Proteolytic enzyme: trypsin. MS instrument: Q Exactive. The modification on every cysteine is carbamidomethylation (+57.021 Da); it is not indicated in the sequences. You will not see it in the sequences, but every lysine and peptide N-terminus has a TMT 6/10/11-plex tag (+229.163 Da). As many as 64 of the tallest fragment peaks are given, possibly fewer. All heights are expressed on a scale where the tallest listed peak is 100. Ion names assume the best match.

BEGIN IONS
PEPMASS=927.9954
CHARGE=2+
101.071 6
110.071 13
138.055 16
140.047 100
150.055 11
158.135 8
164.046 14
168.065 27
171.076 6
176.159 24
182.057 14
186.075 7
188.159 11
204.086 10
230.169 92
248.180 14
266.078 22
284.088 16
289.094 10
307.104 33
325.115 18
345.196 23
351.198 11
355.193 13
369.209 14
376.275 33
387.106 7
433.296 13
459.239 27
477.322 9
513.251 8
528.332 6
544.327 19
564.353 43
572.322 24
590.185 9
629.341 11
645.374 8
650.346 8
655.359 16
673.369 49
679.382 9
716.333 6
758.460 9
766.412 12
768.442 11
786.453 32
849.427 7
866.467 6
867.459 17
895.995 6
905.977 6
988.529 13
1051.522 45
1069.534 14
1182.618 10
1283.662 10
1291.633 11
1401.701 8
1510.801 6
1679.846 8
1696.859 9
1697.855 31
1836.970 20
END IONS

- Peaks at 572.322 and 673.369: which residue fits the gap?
  Observed 101.047, residue mass 101.048, matched to threonine (T).

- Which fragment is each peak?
  230.17 → intact tag
673.37 → b(4)
1051.52 → y(7)-H2O
564.35 → y(3)
376.28 → y(1)
786.45 → b(5)
459.24 → b(2)
572.32 → b(3)
345.20 → b(1)
544.33 → a(3)
867.46 → y(6)
655.36 → b(4)-H2O
1069.53 → y(7)
988.53 → b(6)
766.41 → y(5)
1291.63 → b(9)
768.44 → b(5)-H2O
1283.66 → y(9)
1182.62 → y(8)
477.32 → y(2)
679.38 → y(4)
758.46 → a(5)
645.37 → a(4)
1510.80 → y(11)

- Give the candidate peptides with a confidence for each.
    DNLTLW(ox)TSDSTK (0.90)

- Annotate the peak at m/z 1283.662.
  m/z 1283.662: y(9), the last 9 residues (TLWTSDSTK), charge 1+.

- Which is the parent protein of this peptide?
  14-3-3 domain-containing protein (NEMVEDRAFT_v1g104509, A7S4S2), residues 226 to 237.

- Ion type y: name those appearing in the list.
  y1, y2, y3, y4, y5, y6, y7, y8, y9 and y11.